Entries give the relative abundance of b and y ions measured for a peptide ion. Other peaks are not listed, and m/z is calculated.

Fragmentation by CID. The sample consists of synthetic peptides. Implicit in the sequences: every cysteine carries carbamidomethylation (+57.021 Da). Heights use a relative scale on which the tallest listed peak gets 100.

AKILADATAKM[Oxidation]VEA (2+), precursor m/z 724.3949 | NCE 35
383.1942 1 y7^2
426.3075 3 b4
465.2014 3 y4
497.3446 12 b5
565.8156 10 b11^2
568.2868 11 y11^2
593.2963 6 y5
612.3715 7 b6
615.3497 23 b12^2
624.8289 2 y12^2
664.3334 2 y6
679.8710 100 b13^2
683.4086 15 b7
688.8763 4 y13^2
765.3811 8 y7
784.4564 3 b8
836.4182 2 y8
855.4935 7 b9
951.4452 11 y9
983.5884 9 b10
1022.4823 3 y10
1130.6238 4 b11
1135.5664 2 y11
1229.6923 7 b12
1248.6504 1 y12

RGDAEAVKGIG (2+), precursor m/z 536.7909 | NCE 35
246.1448 2 y3
300.6404 3 b6^2
329.1568 12 b3
350.1747 1 b7^2
374.2398 19 y4
400.1939 2 b4
414.2221 6 b8^2
442.7329 41 b9^2
473.3082 4 y5
499.2749 55 b10^2
529.2365 11 b5
544.3453 1 y6
600.2736 20 b6
699.3420 100 b7
744.4250 7 y8
827.4370 28 b8
884.4584 3 b9

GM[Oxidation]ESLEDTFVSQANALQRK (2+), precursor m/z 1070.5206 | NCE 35
544.3566 10 y4
615.3937 10 y5
729.4366 20 y6
800.4737 30 y7
860.4548 10 y15^2
903.9709 30 y16^2
928.5323 20 y8
968.4922 20 y17^2
997.4678 10 b18^2
1015.5643 100 y9
1114.6327 40 y10
1261.7012 30 y11
1362.7488 90 y12
1477.7758 30 y13
1606.8184 20 y14

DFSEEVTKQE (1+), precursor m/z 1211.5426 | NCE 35
404.2140 7 y3
479.1772 1 b4
505.2617 17 y4
604.3301 8 y5
608.2198 12 b5
707.2883 27 b6
733.3727 7 y6
808.3359 30 b7
862.4153 3 y7
936.4309 10 b8
949.4473 13 y8
1064.4895 100 b9
1096.5157 47 y9